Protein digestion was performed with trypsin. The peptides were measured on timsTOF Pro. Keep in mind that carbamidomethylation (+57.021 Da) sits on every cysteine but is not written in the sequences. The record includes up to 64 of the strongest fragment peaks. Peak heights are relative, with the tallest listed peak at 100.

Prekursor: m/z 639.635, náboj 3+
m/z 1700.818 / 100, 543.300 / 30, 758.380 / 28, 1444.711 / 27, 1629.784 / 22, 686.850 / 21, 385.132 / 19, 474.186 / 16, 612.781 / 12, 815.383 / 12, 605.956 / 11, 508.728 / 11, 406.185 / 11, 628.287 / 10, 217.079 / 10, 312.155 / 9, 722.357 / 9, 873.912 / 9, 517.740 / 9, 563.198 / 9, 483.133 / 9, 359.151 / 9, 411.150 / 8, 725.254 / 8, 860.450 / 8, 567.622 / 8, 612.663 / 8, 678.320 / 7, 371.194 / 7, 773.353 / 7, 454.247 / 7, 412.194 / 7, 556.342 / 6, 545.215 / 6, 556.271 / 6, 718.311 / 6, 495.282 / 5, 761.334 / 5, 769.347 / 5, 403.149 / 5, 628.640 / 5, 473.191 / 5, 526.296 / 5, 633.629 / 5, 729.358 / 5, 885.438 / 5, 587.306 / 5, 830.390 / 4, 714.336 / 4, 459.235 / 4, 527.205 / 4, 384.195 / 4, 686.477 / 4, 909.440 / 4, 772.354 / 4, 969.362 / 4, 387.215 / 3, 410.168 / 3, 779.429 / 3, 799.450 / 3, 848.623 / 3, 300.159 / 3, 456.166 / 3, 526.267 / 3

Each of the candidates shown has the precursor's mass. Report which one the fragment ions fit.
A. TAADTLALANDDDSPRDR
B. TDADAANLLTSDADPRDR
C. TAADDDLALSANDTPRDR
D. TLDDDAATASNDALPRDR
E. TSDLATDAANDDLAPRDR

Option: B; peptide: TDADAANLLTSDADPRDR. Match counts for b and y ions: 3 for A, 13 for B, 4 for C, 1 for D and 1 for E.

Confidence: 99%
Identified fragments: y4 = 543.30, y6 = 729.36, y12++ = 686.85, y13++ = 722.36, y15 = 1629.78, y15++ = 815.38, y16 = 1700.82, y17+++ = 605.96, b2 = 217.08, b4 = 403.15, b5 = 474.19, b6 = 545.22, b8 = 772.35, b9 = 885.44, y4-NH3 = 526.27, y12-NH3++ = 678.32, b4-H2O = 385.13, b5-H2O = 456.17, b6-H2O = 527.21, p-H2O+++ = 633.63